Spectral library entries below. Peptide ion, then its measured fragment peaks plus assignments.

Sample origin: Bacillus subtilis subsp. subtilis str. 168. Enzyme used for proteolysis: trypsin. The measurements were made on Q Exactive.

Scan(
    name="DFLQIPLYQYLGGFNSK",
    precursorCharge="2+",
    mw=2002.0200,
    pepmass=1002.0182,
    productMz=[101.072, 102.265, 103.911, 119.495, 119.835, 120.081, 131.118, 164.787, 211.143, 211.943, 235.108, 242.150, 263.103, 275.310, 331.166, 340.148, 348.190, 371.815, 376.187, 393.215, 502.262, 504.246, 552.282, 609.302, 722.384, 885.452, 1013.495, 1176.567, 1386.693, 1387.725, 1675.705],
    I=[16, 5, 5, 7, 5, 13, 5, 5, 7, 30, 41, 62, 100, 6, 6, 6, 6, 5, 51, 10, 7, 29, 10, 26, 6, 17, 6, 13, 78, 39, 7],
    label=["imm. Q", "", "", "", "", "imm. F", "", "", "internal IP", "", "a2", "internal LQ", "b2", "", "y3-NH3", "", "y3", "", "b3", "", "", "b4", "y5", "y6", "y7", "y8", "y9", "y10", "y12", "", ""]
)
P(correct): 99%